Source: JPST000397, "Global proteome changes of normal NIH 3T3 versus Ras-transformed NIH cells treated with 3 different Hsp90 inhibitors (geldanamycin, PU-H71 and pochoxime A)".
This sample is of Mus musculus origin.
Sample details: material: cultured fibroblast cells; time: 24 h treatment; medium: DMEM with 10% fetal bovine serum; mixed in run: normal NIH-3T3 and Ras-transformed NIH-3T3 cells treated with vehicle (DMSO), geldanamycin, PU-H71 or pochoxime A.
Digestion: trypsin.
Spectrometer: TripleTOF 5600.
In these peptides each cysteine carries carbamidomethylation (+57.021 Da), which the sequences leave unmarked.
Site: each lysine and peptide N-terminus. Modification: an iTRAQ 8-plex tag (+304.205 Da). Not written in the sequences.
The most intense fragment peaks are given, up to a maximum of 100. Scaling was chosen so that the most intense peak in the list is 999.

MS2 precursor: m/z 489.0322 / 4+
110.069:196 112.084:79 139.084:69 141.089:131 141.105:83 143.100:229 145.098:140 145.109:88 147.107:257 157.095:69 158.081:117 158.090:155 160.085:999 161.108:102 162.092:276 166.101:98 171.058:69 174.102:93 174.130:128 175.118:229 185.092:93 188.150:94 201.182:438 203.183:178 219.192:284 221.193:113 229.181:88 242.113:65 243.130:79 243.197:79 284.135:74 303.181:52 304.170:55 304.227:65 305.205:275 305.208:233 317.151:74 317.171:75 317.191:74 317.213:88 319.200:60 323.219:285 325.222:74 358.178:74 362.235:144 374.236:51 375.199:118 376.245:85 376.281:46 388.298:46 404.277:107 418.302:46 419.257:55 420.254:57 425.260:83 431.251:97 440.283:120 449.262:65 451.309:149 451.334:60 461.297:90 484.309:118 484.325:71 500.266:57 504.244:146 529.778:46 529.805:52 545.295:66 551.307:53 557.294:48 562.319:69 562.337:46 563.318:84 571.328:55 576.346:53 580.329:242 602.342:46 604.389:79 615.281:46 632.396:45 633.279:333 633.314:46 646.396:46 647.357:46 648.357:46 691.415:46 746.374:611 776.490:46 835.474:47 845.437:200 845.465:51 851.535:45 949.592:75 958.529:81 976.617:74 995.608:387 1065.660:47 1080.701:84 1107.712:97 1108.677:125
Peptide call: GSNKLVIEEAER
Probability correct: 99%
Elemental formula: C70[13C]14H145N23[15N]2O27
Cleavages seen: 10 of 11
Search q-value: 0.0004
Source protein: T-complex protein 1 subunit delta (Cct4, P80315)
Location: 392-403
Protein's organism: Mus musculus
Residues whose order the peaks leave open: A10-E11
Fragment annotation:
158.090 → y(1)-NH3+
175.118 → y(1)+
317.151 → y(5)++
358.178 → y(3)-NH3+
362.235 → b(1)+
375.199 → y(3)+
431.251 → b(2)-H2O+
449.262 → b(2)+
504.244 → y(4)+
545.295 → b(3)-H2O+
563.318 → b(3)+
604.389 → b(6)++
615.281 → y(5)-H2O+
633.279 → y(5)+
746.374 → y(6)+
845.437 → y(7)+
958.529 → y(8)+
995.608 → b(4)+
1080.701 → a(5)+
1108.677 → b(5)+